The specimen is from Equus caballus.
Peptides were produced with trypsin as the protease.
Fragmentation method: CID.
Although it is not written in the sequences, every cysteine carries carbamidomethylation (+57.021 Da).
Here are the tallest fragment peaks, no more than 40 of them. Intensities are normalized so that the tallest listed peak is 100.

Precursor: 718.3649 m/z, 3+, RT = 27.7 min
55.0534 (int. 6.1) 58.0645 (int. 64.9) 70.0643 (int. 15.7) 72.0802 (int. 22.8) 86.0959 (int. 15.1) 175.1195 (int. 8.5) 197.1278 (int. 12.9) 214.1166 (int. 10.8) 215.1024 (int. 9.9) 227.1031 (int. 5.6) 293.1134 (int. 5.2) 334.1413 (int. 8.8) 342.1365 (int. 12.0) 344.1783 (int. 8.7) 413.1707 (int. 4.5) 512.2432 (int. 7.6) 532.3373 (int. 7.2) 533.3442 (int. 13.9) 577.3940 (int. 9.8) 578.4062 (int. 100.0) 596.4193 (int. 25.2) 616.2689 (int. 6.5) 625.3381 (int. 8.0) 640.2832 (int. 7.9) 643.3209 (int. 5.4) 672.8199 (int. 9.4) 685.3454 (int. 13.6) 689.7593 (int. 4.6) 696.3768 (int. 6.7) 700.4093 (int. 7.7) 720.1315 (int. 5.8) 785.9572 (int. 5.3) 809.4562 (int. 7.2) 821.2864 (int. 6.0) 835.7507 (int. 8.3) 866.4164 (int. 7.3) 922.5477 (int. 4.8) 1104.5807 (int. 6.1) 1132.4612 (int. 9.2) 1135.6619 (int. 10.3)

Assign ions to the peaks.
70.06 -> P immonium | 72.08 -> V immonium | 86.10 -> L/I immonium | 175.12 -> y1 | 197.13 -> b2 | 512.24 -> b5 | 625.34 -> y5 | 685.35 -> y18³⁺ | 696.38 -> y6 | 809.46 -> y7 | 922.55 -> y8 | 1132.46 -> b10 | 1135.66 -> y10

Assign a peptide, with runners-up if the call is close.
VPEDAYEDVNVLIALAHER
P(correct): 99%